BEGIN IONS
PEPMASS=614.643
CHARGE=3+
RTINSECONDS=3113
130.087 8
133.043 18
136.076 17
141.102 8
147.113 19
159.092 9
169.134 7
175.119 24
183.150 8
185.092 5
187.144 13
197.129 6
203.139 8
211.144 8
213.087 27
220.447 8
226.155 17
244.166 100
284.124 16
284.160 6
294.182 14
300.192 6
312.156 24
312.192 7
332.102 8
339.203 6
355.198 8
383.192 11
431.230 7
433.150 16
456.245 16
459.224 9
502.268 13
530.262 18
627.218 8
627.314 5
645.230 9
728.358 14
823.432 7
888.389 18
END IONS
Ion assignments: 147.11 -> y1, 244.17 -> y2, 456.25 -> y4, 728.36 -> y7, 888.39 -> y8, 284.12 -> b3, 383.19 -> b4, 530.26 -> b5, 627.31 -> b6, 130.09 -> y1-NH3, 226.16 -> y2-H2O, 823.43 -> b8-H2O, 141.10 -> a2, 355.20 -> a4, 502.27 -> a5, 183.15 -> int(PL-CO), 185.09 -> int(PD-CO), 211.14 -> int(PL), 213.09 -> int(PD), 294.18 -> int(PLT-H2O), 312.16 -> int(PDV), 312.19 -> int(PLT), 332.10 -> int(C(cam)GN), 433.15 -> int(C(cam)GNT), 459.22 -> int(PDVF), 133.04 -> immonium C(cam)
ID: APDVFPLTIC(cam)GNTPDPK
Match probability: 0.99
Modified residues: carbamidomethylation on C10
Formula: C82H128N20O26S
Intensity explained: 76%
Protein match: Immunoglobulin heavy constant mu (IGHM, H9GZQ9)
Organism: Equus caballus
Observed mass: 1840.907 Da
Residues the ladder does not order: A1-D3, L7-I9, G11-T13, P14-D15

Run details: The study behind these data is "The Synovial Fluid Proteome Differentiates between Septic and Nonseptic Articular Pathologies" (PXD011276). Sampled organism(s): Equus caballus. Conditions of this sample: material: synovial fluid; health: osteochondrosis; extract: ProteoMiner low-abundance protein enrichment, on-bead tryptic digest. Peptides were produced with trypsin as the protease. What were the spectra measured on? Q Exactive.